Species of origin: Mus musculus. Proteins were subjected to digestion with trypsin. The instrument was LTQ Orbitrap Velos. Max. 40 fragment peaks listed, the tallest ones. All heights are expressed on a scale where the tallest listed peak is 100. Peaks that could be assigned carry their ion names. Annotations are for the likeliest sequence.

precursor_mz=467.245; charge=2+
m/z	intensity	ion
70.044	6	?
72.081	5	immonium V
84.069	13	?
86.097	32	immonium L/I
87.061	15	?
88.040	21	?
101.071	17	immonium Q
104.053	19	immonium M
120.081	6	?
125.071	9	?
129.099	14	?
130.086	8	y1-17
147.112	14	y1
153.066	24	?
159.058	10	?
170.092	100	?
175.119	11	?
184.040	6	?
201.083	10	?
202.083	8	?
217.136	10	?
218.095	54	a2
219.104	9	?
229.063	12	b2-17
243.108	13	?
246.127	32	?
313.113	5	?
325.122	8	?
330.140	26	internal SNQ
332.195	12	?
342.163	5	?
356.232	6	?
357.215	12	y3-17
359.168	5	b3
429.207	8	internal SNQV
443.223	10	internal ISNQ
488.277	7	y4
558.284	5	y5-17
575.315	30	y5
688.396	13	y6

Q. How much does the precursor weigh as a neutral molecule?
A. In daltons, 932.475, from (m/z − 1.00728) × 2.

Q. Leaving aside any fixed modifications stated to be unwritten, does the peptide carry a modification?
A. Modifications to report: none.

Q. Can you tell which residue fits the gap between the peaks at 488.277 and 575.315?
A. gap=87.038; residue=serine (S); residue mass=87.032

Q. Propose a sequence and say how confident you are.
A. NMISNQVK (prob. 0.99)

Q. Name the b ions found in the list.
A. b3.

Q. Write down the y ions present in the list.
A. y1, y4, y5 and y6.

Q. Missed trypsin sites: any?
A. No site was missed.

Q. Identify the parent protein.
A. Complexin-4 (Cplx4, Q80WM3), residues 7 to 14.